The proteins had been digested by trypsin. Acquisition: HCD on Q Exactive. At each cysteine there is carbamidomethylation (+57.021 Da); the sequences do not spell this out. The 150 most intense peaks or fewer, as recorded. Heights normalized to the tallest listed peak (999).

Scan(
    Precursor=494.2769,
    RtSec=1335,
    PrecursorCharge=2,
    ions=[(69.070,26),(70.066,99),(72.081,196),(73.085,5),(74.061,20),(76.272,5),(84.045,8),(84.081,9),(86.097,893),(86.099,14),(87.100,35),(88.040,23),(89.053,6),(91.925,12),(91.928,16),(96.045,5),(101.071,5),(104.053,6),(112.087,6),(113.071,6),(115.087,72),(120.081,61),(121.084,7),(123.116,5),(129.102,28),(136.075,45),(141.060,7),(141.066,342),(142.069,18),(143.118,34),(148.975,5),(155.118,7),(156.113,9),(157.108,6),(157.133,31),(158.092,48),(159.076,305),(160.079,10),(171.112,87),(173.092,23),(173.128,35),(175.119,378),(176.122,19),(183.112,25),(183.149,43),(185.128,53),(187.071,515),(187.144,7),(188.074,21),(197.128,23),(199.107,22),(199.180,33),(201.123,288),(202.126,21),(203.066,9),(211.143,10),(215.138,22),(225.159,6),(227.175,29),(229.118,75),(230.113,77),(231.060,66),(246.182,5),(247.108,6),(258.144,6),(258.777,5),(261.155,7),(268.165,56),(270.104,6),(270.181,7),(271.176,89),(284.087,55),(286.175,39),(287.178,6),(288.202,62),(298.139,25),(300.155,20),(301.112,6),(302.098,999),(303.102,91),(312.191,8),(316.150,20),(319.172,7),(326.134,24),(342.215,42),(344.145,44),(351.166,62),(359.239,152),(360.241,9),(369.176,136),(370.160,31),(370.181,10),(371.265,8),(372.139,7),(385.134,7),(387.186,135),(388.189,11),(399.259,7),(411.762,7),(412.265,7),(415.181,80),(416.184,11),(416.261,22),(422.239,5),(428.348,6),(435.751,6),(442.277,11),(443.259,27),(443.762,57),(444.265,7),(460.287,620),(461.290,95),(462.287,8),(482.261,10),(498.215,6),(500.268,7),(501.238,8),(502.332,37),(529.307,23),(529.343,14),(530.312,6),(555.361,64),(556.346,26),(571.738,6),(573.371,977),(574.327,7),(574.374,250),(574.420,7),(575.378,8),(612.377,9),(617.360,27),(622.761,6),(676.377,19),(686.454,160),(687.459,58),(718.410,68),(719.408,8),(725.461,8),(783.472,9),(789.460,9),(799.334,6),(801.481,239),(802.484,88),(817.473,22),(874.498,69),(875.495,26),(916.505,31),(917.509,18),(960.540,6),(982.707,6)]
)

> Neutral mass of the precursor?
Neutral mass: 986.539 Da; formula: (m/z − 1.00728) × 2.

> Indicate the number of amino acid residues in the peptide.
Peptide length = 9 residues.

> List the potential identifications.
1. ADDILTAIR (prob. 0.99)

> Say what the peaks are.
175.119  y1 +R
288.202  y2 +I
359.239  y3 +A
460.287  y4 +T
573.371  y5 +L
686.454  y6 +I
801.481  y7 +D
916.505  y8 +D
187.071  b2 +AD
302.098  b3 +D
415.181  b4 +I
157.108  y1-H2O
158.092  y1-NH3
271.176  y2-NH3
342.215  y3-NH3
442.277  y4-H2O
443.259  y4-NH3
555.361  y5-H2O
556.346  y5-NH3
783.472  y7-H2O
284.087  b3-H2O
159.076  a2
387.186  a4
157.133  internal AI-CO
173.092  internal TA
185.128  internal AI
187.144  internal LT-CO
197.128  internal LT-H2O
199.180  internal IL-CO
201.123  internal DI-CO
203.066  internal DD-CO
215.138  internal LT
227.175  internal IL
229.118  internal DI
231.060  internal DD
268.165  internal LTA-H2O
286.175  internal LTA
344.145  internal DDI
399.259  internal ILTA
74.061  imm. T
86.097  imm. L/I
88.040  imm. D
112.087  imm. R-NH3
87.100  imm. L/I+i
160.079  a2+i
176.122  y1+i
188.074  b2+i
202.126  internal DI-CO+i
287.178  internal LTA+i
303.102  b3+i
360.241  y3+i
388.189  a4+i
416.184  b4+i
444.265  y4-NH3+i
461.290  y4+i
574.374  y5+i
575.378  y5+2i
687.459  y6+i
802.484  y7+i
917.509  y8+i
Looks chimeric with: IGVTDTLLR/2 at m/z 494.30, with b2 171.112, b3 270.181, y4 502.332, y5 617.360, y6 718.410, y7 817.473, y8 874.498